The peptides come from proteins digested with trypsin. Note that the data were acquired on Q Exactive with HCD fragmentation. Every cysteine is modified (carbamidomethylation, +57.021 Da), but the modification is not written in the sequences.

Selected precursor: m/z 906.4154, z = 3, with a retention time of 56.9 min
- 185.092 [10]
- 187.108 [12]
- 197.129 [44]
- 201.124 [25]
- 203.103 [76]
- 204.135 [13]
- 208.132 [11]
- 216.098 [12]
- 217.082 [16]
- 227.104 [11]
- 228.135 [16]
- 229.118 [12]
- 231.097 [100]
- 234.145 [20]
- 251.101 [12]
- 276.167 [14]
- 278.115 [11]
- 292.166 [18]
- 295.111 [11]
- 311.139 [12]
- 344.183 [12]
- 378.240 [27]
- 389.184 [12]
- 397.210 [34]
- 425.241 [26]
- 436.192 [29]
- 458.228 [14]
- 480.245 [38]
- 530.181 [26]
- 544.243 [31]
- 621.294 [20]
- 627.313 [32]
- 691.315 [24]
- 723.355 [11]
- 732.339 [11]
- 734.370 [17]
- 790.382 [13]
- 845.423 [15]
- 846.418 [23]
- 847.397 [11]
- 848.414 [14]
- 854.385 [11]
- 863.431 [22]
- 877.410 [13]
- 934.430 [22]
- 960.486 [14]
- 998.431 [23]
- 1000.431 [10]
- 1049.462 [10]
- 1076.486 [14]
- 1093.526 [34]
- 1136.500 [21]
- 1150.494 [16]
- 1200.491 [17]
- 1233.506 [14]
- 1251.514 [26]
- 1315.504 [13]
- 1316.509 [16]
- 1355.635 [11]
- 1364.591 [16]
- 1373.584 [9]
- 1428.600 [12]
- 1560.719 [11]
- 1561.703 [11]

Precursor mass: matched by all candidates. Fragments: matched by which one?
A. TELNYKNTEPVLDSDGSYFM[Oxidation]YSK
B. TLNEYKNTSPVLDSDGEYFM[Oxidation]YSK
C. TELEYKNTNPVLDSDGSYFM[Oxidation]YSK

Option A: TELNYKNTEPVLDSDGSYFM[Oxidation]YSK. Matching b and y ions: 15 for A, 8 for B and 12 for C.

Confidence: very high, 99%
Interpreted peaks: 203.103: a2 | 231.097: b2 | 234.145: y2 | 344.183: b3 | 397.210: y3 | 425.241: int PVLD | 458.228: b4 | 480.245: y4-CH4SO | 544.243: y4 | 621.294: b5 | 627.313: y5-CH4SO | 691.315: y5 | 790.382: y6-CH4SO | 845.423: b7-H2O | 854.385: y6 | 863.431: b7 | 877.410: y7-CH4SO | 934.430: y8-CH4SO | 998.431: y8 | 1049.462: y9-CH4SO | 1076.486: b9-NH3 | 1093.526: b9 | 1136.500: y10-CH4SO | 1200.491: y10 | 1251.514: y11-CH4SO | 1315.504: y11 | 1316.509: y11 iso1 | 1428.600: y12 | 1560.719: y14-CH4SO